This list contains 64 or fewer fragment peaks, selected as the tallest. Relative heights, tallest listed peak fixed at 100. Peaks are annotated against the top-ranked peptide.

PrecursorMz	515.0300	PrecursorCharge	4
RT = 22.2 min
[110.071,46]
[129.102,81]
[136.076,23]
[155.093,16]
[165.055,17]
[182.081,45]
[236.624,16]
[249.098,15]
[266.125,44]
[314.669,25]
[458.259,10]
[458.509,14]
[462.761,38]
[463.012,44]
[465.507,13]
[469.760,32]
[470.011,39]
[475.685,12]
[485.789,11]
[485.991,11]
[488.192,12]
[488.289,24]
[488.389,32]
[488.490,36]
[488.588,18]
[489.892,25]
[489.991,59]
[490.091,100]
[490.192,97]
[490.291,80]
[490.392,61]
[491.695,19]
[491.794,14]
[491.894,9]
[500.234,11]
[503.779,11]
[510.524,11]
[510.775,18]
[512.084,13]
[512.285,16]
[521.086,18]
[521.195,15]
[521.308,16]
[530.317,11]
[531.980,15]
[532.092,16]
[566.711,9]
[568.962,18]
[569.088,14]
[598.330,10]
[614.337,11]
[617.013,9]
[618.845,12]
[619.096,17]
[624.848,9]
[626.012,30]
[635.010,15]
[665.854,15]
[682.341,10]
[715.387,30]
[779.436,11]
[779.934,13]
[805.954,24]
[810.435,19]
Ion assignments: 182.081 = y1, 682.341 = y6, 810.435 = y7, 665.854 = y11(2+), 715.387 = y12(2+), 779.436 = y13(2+), 266.125 = b2, 500.234 = b4, 314.669 = b5(2+), 626.012 = b16(3+), 249.098 = b2-17, 510.524 = p-18(4+), 510.775 = p-17(4+), 110.071 = H immonium, 136.076 = Y immonium, 779.934 = y13(2+) 13C
Peptide call: HQPHKVTQYKKGKDSLY
Chance of being right: 0.99
Modified residues: none
Molecular formula: C93H145N27O26
Theoretical neutral mass: 2056.0854 Da
Error: +2.7 ppm
Matched intensity: 23%
Backbone bonds with an ion: 7 of 16
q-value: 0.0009
Order not shown by the fragments: H1-Q2, P3-H4, T7-K10, G12-L16

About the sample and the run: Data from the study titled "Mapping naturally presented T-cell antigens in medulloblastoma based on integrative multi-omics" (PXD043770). The sample was taken from Homo sapiens. Experimental condition: material: brain tumor tissue; clinical group: medulloblastoma; extract: HLA class II immunoprecipitation (Tü39 and L243). The experiment did not involve protease digestion of the sample. Spectra were acquired by HCD fragmentation; the instrument was Orbitrap Fusion Lumos.